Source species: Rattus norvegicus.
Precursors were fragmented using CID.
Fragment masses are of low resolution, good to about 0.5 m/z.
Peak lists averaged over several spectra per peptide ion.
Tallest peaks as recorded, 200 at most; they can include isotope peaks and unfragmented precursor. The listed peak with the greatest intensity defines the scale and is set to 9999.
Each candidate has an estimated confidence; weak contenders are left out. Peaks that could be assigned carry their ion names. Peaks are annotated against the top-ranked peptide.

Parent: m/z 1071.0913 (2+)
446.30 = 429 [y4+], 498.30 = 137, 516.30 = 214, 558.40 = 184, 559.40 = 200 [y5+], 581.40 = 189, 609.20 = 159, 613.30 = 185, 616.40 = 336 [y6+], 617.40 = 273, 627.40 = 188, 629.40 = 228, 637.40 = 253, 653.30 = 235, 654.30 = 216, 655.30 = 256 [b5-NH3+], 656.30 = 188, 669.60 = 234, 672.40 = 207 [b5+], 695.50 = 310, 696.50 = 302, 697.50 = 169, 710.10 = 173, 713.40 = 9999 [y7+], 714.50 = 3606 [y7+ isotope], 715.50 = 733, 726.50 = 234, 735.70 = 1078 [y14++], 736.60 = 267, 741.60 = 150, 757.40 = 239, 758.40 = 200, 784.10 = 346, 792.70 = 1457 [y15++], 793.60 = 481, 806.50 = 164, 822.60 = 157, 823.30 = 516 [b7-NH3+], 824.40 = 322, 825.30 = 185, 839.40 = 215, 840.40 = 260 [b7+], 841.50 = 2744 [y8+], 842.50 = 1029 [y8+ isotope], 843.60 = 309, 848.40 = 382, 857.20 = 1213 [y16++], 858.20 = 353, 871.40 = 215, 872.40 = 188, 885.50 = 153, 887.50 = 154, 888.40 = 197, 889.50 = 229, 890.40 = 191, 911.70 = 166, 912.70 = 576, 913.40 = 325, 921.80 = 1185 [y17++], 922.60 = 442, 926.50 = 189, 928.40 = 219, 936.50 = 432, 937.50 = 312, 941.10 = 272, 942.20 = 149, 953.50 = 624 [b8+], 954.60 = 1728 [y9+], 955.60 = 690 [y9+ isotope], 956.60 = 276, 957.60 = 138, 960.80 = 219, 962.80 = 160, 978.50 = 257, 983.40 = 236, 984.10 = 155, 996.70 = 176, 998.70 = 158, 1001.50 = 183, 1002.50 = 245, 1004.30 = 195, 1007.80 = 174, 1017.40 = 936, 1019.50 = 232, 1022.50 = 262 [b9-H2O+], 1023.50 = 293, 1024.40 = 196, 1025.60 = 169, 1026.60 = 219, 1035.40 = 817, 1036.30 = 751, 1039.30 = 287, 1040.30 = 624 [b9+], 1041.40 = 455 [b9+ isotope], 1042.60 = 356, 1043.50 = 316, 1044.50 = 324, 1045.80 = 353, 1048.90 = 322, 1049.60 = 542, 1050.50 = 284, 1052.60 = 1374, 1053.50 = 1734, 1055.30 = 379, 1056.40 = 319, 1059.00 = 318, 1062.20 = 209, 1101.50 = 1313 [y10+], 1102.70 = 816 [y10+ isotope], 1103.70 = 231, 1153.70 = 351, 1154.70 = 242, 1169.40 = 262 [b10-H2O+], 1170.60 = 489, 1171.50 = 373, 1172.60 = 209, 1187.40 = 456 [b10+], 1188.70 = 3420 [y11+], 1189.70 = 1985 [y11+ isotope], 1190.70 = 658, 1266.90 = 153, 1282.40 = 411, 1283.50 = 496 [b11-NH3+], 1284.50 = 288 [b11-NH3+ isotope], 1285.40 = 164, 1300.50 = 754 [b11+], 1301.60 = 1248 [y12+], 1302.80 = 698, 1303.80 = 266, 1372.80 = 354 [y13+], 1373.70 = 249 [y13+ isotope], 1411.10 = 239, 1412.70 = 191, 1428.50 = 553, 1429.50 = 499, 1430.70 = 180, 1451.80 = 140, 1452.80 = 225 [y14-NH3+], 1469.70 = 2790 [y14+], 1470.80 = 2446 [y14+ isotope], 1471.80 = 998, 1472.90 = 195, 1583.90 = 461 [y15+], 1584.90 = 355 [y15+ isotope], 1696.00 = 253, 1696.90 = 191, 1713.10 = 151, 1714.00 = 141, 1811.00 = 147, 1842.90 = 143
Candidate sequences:
  WIEENPALSFLKPGILTGR (99%)
Modifications: none
Molecular formula: C100H157N25O27
Calculated mass: 2140.1681 Da
Matched intensity: 58%